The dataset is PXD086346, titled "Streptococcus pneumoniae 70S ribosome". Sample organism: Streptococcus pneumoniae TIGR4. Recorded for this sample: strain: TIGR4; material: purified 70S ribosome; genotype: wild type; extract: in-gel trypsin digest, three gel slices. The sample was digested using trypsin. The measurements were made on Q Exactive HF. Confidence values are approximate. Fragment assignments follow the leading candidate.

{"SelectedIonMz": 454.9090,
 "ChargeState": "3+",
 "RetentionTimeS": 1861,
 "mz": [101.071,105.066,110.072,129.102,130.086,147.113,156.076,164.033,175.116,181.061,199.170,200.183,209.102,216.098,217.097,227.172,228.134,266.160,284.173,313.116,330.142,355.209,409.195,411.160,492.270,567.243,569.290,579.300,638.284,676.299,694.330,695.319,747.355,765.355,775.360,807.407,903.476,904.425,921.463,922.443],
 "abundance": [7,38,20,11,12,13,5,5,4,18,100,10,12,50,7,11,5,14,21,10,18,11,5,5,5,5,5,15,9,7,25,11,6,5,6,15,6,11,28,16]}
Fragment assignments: y1 at 147.113 | y2 at 284.173 | y3 at 355.209 | y4 at 492.270 | y5 at 579.300 | y6 at 694.330 | y7 at 807.407 | y8 at 921.463 | b2 at 227.172 | y1-18 at 129.102 | y1-17 at 130.086 | y2-18 at 266.160 | y8-17 at 904.425 | internal SQN at 330.142 | internal DSHA at 411.160 | Imm-Q at 101.071 | Imm-H at 110.072
Call: IISQNLDSHAHK (near certain)
Calculated monoisotopic mass: 1361.7052 Da | Mass error: +0.0 ppm | Protein match: ATP synthase subunit b (atpF, P0A2Z2) | Neutral mass: 1361.705 Da | Order not shown by the fragments: S3-Q4